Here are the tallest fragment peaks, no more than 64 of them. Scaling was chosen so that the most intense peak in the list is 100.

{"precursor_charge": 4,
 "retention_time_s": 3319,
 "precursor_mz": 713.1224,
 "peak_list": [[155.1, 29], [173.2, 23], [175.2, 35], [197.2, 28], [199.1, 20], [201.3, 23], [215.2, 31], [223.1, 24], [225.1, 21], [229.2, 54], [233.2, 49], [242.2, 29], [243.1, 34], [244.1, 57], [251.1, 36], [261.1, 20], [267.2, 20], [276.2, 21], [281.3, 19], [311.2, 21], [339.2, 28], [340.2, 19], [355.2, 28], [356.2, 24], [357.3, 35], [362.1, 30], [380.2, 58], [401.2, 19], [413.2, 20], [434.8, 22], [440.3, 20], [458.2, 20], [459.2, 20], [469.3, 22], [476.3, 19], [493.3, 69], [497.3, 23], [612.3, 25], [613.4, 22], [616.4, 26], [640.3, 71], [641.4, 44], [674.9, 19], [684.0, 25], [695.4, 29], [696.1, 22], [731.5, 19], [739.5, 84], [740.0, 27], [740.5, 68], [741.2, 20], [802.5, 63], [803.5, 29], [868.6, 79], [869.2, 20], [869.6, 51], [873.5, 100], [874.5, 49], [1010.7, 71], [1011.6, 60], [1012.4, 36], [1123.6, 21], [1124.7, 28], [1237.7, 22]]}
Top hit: NQHLFVELDQFIQNLHAGENTIIR (prob. 0.99)
Calculated mass: 2848.4620 Da
Backbone bonds with an ion: 15 of 23
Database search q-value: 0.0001
Source protein: Hexamerin 110 (Hex110, A0A7M6UMR7)
Position in protein: 555-578
Species: Apis mellifera
Observed mass: 2848.460 Da
Order not shown by the fragments: N1-Q2, L8-F11, I12-Q13, G18-E19, N20-T21
Labelled peaks: y1 at 175.2, y3 at 401.2, y3^2 at 201.3, y5 at 616.4, y7 at 802.5, y8 at 873.5, y9 at 1010.7, y10 at 1123.6, y11 at 1237.7, y13^2 at 740.0, b2 at 243.1, b3 at 380.2, b4 at 493.3, b5 at 640.3, b6 at 739.5, b7 at 868.6, b7^2 at 434.8, b2-18 at 225.1, b4-17 at 476.3, a2 at 215.2, y7 M+1 at 803.5, y8 M+1 at 874.5

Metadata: The specimen is from Apis mellifera. Sample conditions: material: hemocytes; extract: cell-surface tryptic shaving peptides. Peptides were generated by digestion with trypsin. Instrument: Orbitrap Exploris 240, HCD. Fragments were measured at unit resolution, so match them within 0.5 m/z.